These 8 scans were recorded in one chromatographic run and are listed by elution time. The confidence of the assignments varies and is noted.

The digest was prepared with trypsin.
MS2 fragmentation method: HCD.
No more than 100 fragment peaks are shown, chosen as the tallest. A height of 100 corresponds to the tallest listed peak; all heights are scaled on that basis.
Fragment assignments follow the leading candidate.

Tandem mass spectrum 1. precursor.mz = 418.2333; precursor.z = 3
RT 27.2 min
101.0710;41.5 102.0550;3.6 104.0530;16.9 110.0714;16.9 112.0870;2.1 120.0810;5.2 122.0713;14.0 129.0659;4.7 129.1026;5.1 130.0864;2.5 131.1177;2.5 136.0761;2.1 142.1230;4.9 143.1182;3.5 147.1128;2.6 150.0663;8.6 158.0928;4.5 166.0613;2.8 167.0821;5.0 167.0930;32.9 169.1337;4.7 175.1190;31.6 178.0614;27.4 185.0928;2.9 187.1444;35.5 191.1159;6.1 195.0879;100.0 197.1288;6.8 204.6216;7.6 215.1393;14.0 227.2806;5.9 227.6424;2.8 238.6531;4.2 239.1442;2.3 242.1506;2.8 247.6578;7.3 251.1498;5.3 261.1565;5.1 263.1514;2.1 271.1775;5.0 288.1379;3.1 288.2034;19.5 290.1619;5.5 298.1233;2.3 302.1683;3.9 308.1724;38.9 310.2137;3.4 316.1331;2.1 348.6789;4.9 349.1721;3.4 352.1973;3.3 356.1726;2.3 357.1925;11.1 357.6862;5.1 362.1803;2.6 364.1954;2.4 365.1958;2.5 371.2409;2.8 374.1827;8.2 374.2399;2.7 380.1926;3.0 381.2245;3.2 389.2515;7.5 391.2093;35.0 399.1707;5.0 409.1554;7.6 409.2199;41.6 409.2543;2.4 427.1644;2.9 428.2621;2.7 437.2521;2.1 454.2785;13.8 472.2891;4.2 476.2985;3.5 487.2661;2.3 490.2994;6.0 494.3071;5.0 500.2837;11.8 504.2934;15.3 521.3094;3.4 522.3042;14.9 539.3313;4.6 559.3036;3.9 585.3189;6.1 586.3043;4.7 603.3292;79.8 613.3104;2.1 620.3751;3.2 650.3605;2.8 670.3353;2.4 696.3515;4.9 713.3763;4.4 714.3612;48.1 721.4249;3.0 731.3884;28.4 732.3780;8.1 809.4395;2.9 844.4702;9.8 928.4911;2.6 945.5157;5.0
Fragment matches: y1 +R = 175.1190, y2 +L = 288.2034, y3 +T = 389.2515, y4 +T(-18.01) = 472.2891, y5 +M = 603.3292, y5^2 = 302.1683, y6 +Q = 731.3884, y7 +L = 844.4702, y8 +T = 945.5157, b2 +GH = 195.0879, b3 +L = 308.1724, b4 +T = 409.2199, b5 +L = 522.3042, b6 +Q = 650.3605, b7^2 +M = 391.2093, y1-NH3 = 158.0928, y2-NH3 = 271.1775, y3-H2O = 371.2409, y4-H2O = 454.2785, y4-H2O^2 = 227.6424, y5-H2O = 585.3189, y5-NH3 = 586.3043, y6-H2O = 713.3763, y6-NH3 = 714.3612, y6-H2O^2 = 357.1925, y6-NH3^2 = 357.6862, y8-NH3 = 928.4911, b3-H2O = 290.1619, b5-H2O = 504.2934, a2 = 167.0930, a4 = 381.2245, a5 = 494.3071, int(T(-18.01)T-H2O) = 167.0821, int(T(-18.01)T) = 185.0928, int(LT-CO) = 187.1444, int(LT-H2O) = 197.1288, int(LT) = 215.1393, int(LQ) = 242.1506, int(HL) = 251.1498, int(MT(-18.01)T-H2O) = 298.1233, int(MT(-18.01)T) = 316.1331, int(HLT) = 352.1973, imm(Q) = 101.0710, imm(M) = 104.0530, imm(H) = 110.0714, imm(R-NH3) = 112.0870
Shortlist:
* GHLTLQMT(-18.01)TLR (prob. 60%)
* GHLTLQMTT(-18.01)LR (prob. 5%)
Observed mass: 1251.678 Da

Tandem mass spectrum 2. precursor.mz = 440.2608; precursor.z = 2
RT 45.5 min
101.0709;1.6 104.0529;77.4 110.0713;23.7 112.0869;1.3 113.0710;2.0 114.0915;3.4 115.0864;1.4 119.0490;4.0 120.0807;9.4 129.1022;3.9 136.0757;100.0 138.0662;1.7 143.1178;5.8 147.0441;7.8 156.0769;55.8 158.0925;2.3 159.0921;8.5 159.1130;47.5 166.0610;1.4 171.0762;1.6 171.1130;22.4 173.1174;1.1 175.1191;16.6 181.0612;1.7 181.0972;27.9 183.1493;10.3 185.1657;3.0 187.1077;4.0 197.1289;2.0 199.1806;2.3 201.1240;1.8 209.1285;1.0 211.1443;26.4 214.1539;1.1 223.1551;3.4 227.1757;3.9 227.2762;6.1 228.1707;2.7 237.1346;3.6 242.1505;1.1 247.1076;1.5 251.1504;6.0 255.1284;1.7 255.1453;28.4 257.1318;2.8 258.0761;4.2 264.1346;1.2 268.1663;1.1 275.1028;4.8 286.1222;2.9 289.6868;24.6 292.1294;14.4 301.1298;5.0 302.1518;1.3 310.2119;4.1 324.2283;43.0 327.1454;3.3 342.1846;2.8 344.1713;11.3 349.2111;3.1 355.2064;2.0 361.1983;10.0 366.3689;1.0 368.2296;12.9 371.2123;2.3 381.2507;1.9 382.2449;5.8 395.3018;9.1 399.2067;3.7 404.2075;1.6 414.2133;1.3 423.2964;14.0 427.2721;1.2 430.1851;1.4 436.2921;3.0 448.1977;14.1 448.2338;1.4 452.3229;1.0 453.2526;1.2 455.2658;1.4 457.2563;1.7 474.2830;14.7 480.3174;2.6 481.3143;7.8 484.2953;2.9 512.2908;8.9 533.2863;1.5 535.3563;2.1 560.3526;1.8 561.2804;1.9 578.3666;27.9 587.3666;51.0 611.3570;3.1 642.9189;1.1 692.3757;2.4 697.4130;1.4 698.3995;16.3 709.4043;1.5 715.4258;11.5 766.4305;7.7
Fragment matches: y1 +H = 156.0769, y2 +V = 255.1453, y3 +L = 368.2296, y4 +L = 481.3143, y5 +P = 578.3666, y5^2 = 289.6868, y6 +M = 709.4043, y6^2 = 355.2064, y7 +G = 766.4305, b2 +IG = 171.1130, b3 +M = 302.1518, b4 +P = 399.2067, b5 +L = 512.2908, y1-H2O = 138.0662, y2-H2O = 237.1346, a2 = 143.1178, a4 = 371.2123, a5 = 484.2953, int(GMP) = 286.1222, int(PLL) = 324.2283, int(MPL) = 342.1846, int(PLLV) = 423.2964, int(MPLL) = 455.2658, imm(M) = 104.0529, imm(H) = 110.0713
Shortlist:
* IGMPLLVH (prob. 70%)
* LGMPLLVH (prob. 25%)
Observed mass: 878.507 Da

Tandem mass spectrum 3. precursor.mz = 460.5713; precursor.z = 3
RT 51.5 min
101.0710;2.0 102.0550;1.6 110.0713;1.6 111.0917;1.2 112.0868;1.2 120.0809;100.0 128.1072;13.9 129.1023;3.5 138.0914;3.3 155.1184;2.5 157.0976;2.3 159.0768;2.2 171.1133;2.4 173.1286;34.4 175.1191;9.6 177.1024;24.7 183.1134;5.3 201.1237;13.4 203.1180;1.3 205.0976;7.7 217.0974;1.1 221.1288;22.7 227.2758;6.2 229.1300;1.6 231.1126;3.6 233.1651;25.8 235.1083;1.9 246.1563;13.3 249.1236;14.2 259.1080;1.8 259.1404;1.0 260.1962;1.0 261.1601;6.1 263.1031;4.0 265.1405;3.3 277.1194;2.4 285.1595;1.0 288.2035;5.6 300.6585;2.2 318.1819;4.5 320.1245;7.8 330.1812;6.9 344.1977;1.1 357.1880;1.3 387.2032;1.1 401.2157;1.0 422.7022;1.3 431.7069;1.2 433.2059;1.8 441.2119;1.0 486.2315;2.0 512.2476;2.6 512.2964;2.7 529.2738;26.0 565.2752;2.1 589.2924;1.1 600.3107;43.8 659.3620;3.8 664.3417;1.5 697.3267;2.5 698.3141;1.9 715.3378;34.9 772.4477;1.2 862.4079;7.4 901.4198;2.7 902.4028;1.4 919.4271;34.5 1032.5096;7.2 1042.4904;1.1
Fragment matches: y1 +R = 175.1191, y2 +A = 246.1563, y3 +E(-18.01) = 357.1880, y5 +AT = 529.2738, y5^2 = 265.1405, y6 +A = 600.3107, y6^2 = 300.6585, y7 +D = 715.3378, y8 +F = 862.4079, y8^2 = 431.7069, y9 +G = 919.4271, y10 +L = 1032.5096, b2 +VT = 201.1237, y2-NH3 = 229.1300, y4-NH3 = 441.2119, y5-NH3 = 512.2476, y7-H2O = 697.3267, y7-NH3 = 698.3141, y8-H2O^2 = 422.7022, y9-H2O = 901.4198, y9-NH3 = 902.4028, b2-H2O = 183.1134, b3-H2O = 330.1812, a2 = 173.1286, int(LG) = 171.1133, int(GF-CO) = 177.1024, int(GF) = 205.0976, int(TF-CO) = 221.1288, int(TF-H2O) = 231.1126, int(FL-CO) = 233.1651, int(FD-CO) = 235.1083, int(TF) = 249.1236, int(FL) = 261.1601, int(FD) = 263.1031, int(FLG) = 318.1819, int(GFD) = 320.1245, int(LGFD) = 433.2059, imm(R-NH3) = 112.0868, imm(F) = 120.0809
Shortlist:
* VTFLGFDAATE(-18.01)AR (prob. 45%)
* VTFLGFDAAT(-18.01)EAR (prob. 40%)
Observed mass: 1378.692 Da

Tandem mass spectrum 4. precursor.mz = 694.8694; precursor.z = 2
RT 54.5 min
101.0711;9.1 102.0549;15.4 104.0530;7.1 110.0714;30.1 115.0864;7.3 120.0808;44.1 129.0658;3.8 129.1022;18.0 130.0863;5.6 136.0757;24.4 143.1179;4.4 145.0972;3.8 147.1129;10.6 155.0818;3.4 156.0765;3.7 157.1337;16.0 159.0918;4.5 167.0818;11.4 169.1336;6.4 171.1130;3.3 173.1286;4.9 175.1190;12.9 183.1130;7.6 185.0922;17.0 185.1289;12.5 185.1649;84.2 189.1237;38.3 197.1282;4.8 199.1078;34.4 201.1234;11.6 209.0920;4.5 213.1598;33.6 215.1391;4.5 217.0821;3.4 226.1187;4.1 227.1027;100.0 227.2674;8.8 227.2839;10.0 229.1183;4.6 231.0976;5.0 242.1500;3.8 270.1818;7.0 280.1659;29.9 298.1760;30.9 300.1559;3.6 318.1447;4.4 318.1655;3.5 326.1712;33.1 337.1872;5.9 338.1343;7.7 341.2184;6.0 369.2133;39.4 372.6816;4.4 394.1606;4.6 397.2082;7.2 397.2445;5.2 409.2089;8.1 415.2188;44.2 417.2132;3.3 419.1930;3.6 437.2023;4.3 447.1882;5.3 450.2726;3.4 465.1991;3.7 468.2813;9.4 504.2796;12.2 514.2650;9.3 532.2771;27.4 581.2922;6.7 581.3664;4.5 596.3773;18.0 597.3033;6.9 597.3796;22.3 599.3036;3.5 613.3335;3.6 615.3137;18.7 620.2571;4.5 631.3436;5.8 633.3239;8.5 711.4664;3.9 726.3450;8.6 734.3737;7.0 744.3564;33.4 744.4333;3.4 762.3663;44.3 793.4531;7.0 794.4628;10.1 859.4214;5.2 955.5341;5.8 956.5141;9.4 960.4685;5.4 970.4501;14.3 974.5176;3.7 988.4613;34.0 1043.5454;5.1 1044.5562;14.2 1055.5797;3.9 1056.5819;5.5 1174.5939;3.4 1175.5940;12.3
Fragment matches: y2 +VA = 189.1237, y3 +E = 318.1655, y4 +P = 415.2188, b2 +VI = 213.1598, b4 +PS = 397.2445, b6 +IA = 581.3664, b7 +Y = 744.4333, b9 +TE = 974.5176, y2-H2O = 171.1130, y3-H2O = 300.1559, y4-H2O = 397.2082, b9-H2O = 956.5141, a2 = 185.1649, int(IPS-H2O) = 280.1659, int(IPS) = 298.1760, int(PEV) = 326.1712, int(PSIA) = 369.2133, int(YTE) = 394.1606, int(AYTE) = 465.1991, int(PSIAY) = 532.2771, int(PSIAYT) = 633.3239, imm(E) = 102.0549, imm(Y) = 136.0757
Shortlist:
* VIPSIAYTEPEVA (prob. 85%)
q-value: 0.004 | Observed mass: 1387.724 Da | Cleavage: one end was not made by the enzyme | Stretches of unproven order: V1-I2, P3-S4, I5-A6, T8-E9, V12-A13

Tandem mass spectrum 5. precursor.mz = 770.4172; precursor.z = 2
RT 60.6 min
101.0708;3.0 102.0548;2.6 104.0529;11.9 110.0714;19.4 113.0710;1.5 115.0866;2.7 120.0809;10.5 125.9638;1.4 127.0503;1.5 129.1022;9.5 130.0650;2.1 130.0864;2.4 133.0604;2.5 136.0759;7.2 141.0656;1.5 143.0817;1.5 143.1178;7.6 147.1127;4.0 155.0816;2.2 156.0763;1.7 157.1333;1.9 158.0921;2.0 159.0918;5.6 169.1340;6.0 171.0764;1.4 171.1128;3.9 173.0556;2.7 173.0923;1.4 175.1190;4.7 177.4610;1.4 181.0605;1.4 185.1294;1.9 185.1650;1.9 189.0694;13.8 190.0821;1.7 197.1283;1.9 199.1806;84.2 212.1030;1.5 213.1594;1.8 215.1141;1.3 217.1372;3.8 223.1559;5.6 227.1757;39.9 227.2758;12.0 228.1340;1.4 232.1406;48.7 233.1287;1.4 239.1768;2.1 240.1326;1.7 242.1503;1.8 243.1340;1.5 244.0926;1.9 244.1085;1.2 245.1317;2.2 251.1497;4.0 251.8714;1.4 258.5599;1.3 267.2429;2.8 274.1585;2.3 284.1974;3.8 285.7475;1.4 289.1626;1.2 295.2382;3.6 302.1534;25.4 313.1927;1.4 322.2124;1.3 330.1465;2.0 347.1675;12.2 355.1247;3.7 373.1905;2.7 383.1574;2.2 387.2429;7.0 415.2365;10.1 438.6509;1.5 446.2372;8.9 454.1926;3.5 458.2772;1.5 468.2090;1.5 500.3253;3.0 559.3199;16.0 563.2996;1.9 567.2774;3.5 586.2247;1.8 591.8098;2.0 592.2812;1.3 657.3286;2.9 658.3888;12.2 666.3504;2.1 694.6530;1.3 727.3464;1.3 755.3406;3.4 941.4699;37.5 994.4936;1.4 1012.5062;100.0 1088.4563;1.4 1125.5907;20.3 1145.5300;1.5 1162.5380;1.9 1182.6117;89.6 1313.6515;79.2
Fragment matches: y1 +R = 175.1190, y2 +G = 232.1406, y3 +D = 347.1675, y4 +V = 446.2372, y5 +L = 559.3199, y6 +V = 658.3888, y9 +D(-18.01)GE = 941.4699, y10 +A = 1012.5062, y11 +L = 1125.5907, y11^2 = 563.2996, y12 +G = 1182.6117, y12^2 = 591.8098, y13 +M = 1313.6515, y13^2 = 657.3286, b2 +LI = 227.1757, b4 +MG = 415.2365, y1-NH3 = 158.0921, y2-NH3 = 215.1141, y10-H2O = 994.4936, a2 = 199.1806, a4 = 387.2429, int(GL-CO) = 143.1178, int(LA-CO) = 157.1333, int(GL) = 171.1128, int(DG) = 173.0556, int(LA) = 185.1294, int(VL-CO) = 185.1650, int(MG) = 189.0694, int(VL) = 213.1594, int(IM-CO) = 217.1372, int(GLA) = 242.1503, int(IM) = 245.1317, int(IMG) = 302.1534, int(AD(-18.01)GE) = 355.1247, int(MGLA) = 373.1905, int(D(-18.01)GEV) = 383.1574, imm(E) = 102.0548, imm(M) = 104.0529
Shortlist:
* LIMGLAD(-18.01)GEVLVDGR (prob. 60%)
* LIMGLADGE(-18.01)VLVDGR (prob. 30%)
Observed mass: 1538.820 Da

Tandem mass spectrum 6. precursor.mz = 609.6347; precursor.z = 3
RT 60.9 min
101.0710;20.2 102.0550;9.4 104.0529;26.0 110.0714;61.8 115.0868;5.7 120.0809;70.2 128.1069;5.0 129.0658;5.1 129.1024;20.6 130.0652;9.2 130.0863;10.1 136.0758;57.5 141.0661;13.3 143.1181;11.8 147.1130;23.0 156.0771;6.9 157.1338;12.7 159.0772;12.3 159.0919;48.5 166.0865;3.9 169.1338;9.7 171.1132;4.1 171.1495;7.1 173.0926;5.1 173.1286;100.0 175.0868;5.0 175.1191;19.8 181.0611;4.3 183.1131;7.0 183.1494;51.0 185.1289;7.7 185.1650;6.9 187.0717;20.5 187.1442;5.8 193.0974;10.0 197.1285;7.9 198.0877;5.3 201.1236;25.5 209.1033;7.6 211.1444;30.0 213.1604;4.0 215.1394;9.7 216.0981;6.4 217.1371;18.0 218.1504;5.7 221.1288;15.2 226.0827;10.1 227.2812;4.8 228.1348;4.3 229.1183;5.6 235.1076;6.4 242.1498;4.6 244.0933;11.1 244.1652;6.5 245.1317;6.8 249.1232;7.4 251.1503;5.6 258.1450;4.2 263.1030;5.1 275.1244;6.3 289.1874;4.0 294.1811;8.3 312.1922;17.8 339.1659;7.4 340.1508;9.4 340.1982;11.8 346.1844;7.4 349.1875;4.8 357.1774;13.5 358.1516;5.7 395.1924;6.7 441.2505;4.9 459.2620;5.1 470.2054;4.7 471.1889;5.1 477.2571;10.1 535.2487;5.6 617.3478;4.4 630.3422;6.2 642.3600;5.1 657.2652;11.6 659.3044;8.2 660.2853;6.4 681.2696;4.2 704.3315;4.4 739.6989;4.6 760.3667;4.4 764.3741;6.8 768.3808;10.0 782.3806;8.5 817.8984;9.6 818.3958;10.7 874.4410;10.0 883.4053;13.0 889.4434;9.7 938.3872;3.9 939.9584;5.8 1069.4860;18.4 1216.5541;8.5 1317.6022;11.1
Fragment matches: y3 +HAL = 340.1982, y4 +H = 477.2571, y6 +YQ = 768.3808, y7 +D = 883.4053, y8 +W = 1069.4860, y8^2 = 535.2487, y9 +F = 1216.5541, y10 +T = 1317.6022, y10^2 = 659.3044, y12^2 +PL = 764.3741, b2 +AD = 187.0717, y2-H2O = 185.1289, a2 = 159.0772, int(PLT-H2O) = 294.1811, int(PLT) = 312.1922, int(PLTF) = 459.2620, int(PLTFWD) = 760.3667, imm(Q) = 101.0710, imm(H) = 110.0714, imm(F) = 120.0809, imm(Y) = 136.0758, imm(W) = 159.0919
Shortlist:
* ADIPLTFWDYQHHAL (prob. 99%)
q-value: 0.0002 | Observed mass: 1825.882 Da | Cleavage: one end was not made by the enzyme | Stretches of unproven order: A1-D2, P4-L5, Y10-Q11, H13-L15

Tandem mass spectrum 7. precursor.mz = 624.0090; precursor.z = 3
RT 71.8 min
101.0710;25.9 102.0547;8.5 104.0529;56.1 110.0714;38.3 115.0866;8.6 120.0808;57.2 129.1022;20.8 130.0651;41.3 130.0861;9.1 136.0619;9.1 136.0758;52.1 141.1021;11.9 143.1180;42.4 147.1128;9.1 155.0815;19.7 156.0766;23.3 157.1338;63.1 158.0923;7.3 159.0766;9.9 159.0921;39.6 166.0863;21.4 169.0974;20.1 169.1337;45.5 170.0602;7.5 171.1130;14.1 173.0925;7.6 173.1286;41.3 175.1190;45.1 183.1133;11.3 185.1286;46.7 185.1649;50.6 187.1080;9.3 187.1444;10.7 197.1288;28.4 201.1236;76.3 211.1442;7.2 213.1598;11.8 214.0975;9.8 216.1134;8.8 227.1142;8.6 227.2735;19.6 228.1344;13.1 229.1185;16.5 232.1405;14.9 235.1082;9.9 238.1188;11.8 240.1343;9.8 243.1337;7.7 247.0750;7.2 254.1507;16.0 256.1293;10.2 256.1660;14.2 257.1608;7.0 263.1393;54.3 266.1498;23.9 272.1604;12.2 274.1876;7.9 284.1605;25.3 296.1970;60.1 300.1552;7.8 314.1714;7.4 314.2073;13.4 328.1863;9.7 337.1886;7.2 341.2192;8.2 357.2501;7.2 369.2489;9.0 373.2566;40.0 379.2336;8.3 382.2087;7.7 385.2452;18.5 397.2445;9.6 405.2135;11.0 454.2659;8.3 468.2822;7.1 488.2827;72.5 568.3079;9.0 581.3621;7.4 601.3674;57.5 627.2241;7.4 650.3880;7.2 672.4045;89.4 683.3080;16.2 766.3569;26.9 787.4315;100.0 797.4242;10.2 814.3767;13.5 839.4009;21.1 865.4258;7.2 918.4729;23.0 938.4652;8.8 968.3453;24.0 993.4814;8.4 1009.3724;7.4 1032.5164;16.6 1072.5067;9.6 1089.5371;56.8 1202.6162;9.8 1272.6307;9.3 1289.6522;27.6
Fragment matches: y1 +R = 175.1190, y2 +V = 274.1876, y3 +V = 373.2566, y4 +D = 488.2827, y5 +I = 601.3674, y6 +A = 672.4045, y7 +D = 787.4315, y8 +M = 918.4729, y9 +N = 1032.5164, y10 +G = 1089.5371, y11 +L = 1202.6162, y12 +S = 1289.6522, b2 +LS = 201.1236, b3 +L = 314.2073, b4 +A = 385.2452, b6 +PV = 581.3621, y1-NH3 = 158.0923, y2-NH3 = 257.1608, y10-NH3 = 1072.5067, y12-NH3 = 1272.6307, b2-H2O = 183.1133, b3-H2O = 296.1970, b7-H2O = 650.3880, a2 = 173.1286, a4 = 357.2501, int(SLA-H2O) = 254.1507, int(PVS-H2O) = 266.1498, int(SLA) = 272.1604, int(PVS) = 284.1605, int(DAI) = 300.1552, int(DVV) = 314.1714, int(IDV) = 328.1863, int(PVSL) = 397.2445, int(PVSLG) = 454.2659, int(PVSLGN) = 568.3079, imm(M) = 104.0529
Shortlist:
* LSLAPVSLGNMDAIDVVR (prob. 99%)
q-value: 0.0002 | Observed mass: 1869.005 Da | Cleavage: one end was not made by the enzyme | Stretches of unproven order: L1-S2, P5-V6

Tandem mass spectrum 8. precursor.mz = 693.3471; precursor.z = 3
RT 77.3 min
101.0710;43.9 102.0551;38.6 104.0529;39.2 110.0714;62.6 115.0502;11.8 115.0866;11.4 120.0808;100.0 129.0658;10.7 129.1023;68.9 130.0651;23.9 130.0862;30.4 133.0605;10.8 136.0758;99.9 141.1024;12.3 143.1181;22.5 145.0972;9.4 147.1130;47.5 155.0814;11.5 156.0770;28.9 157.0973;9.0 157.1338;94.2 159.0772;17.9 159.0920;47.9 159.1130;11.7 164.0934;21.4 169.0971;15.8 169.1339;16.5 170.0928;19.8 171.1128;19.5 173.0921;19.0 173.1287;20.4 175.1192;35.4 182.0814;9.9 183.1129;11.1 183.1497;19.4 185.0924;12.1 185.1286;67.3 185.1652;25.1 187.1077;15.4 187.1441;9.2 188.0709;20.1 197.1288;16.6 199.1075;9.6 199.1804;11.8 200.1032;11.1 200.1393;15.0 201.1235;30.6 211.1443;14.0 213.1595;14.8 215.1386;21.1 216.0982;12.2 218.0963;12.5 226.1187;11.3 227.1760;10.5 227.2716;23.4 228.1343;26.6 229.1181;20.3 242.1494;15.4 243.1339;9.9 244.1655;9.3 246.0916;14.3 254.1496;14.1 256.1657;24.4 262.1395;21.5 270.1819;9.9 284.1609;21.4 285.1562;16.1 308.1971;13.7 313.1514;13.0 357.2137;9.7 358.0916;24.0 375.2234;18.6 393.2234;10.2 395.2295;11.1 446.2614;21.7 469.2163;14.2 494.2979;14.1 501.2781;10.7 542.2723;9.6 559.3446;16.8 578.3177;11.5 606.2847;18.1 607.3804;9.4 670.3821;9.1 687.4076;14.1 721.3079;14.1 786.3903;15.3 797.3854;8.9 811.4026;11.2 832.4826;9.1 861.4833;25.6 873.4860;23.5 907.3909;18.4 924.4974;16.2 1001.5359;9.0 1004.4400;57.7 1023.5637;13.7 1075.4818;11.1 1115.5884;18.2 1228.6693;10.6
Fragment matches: y1 +R = 175.1192, y4 +MWN = 606.2847, y5 +D = 721.3079, y6 +W = 907.3909, y7 +P = 1004.4400, y8 +A = 1075.4818, b5 = 578.3177, b3-H2O = 284.1609, imm(Q) = 101.0710, imm(M) = 104.0529, imm(Y) = 136.0758, imm(W) = 159.0920
Shortlist:
* TSLLYIPSQAPWDMWNR (prob. 90%)
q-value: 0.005 | Observed mass: 2077.019 Da | Cleavage: one end was not made by the enzyme | Stretches of unproven order: T1-Y5, I6-Q9, M14-N16